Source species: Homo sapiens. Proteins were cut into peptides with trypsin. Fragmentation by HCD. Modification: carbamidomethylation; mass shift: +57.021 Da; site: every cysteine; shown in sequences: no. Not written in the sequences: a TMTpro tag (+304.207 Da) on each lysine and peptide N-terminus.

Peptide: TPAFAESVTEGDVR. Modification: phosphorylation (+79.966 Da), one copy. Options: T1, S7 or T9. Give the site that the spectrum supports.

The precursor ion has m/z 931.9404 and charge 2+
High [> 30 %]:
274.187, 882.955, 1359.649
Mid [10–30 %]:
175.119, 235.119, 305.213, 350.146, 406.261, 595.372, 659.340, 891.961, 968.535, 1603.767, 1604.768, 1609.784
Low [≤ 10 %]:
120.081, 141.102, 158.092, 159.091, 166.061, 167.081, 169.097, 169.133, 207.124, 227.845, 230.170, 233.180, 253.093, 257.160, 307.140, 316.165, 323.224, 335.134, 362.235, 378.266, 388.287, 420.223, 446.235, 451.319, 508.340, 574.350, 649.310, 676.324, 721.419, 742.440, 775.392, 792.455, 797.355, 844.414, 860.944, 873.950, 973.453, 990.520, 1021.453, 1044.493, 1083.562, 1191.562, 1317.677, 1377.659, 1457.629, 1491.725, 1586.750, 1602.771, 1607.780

y6 at 676.324 and y7 at 775.392 can be matched with the modification on S7, but not with it on T9. Ion evidence (b1 at 406.261, b3 at 574.350 and b4 at 721.419) fits S7, not T1. TPAFAES[Phospho]VTEGDVR, with S7 as the site.

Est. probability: 90%
Assignments:
120.081,imm. F
141.102,internal PA-CO
158.092,y1-NH3
169.097,internal PA
175.119,y1
257.160,y2-NH3
274.187,y2
305.213,cleaved tag
316.165,internal PAF
378.266,a1
406.261,b1
446.235,y4
574.350,b3
676.324,y6
721.419,b4
775.392,y7
792.455,b5
844.414,y8-H3PO4
882.955,parent-H3PO4++
973.453,y9-H3PO4
990.520,b7-H3PO4
1044.493,y10-H3PO4
1191.562,y11-H3PO4
1359.649,y13-H3PO4
1457.629,y13
1491.725,b12-H3PO4